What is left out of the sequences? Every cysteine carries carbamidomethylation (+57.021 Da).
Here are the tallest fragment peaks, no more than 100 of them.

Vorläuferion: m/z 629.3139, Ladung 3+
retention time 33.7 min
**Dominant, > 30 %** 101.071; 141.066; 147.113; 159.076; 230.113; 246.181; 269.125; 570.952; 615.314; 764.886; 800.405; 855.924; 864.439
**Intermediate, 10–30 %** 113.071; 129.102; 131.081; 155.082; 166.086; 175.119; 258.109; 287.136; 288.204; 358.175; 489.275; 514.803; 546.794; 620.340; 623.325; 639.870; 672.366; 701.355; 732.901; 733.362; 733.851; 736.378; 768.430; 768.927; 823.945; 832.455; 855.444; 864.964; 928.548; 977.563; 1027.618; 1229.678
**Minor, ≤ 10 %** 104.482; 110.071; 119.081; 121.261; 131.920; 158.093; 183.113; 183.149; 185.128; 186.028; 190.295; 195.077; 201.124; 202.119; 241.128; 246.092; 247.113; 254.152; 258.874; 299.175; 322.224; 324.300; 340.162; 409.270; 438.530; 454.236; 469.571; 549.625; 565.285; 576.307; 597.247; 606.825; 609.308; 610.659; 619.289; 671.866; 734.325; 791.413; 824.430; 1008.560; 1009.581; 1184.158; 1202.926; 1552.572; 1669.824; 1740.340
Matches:
  GTQAGEIHDLKDM[Oxidation]LDVK, probability 99%
Modifications: oxidation on M13
Molecular formula: C79H132N22O29S
Monoisotopic mass: 1884.9251 Da
Taxon: Homo sapiens
Peak labels: y1 at 147.113; y2 at 246.181; y7 at 864.439; y8^2 at 489.275; y9^2 at 546.794; y10^2 at 615.314; y11^2 at 671.866; y12^2 at 736.378; y13^2 at 764.886; y14^2 at 800.405; b2 at 159.076; b3 at 287.136; b4 at 358.175; y1-H2O at 129.102; y14-H2O^2 at 791.413; y15-H2O^2 at 855.444; y15-NH3^2 at 855.924; b2-H2O at 141.066; b3-H2O at 269.125; b4-H2O at 340.162; a2 at 131.081; internal TQ-CO at 202.119; internal TQ at 230.113; internal AGE at 258.109; Q immonium at 101.071; H immonium at 110.071

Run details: The sample analysed here came from Homo sapiens. Enzymatic digestion was performed using trypsin. MS2 fragmentation method: HCD.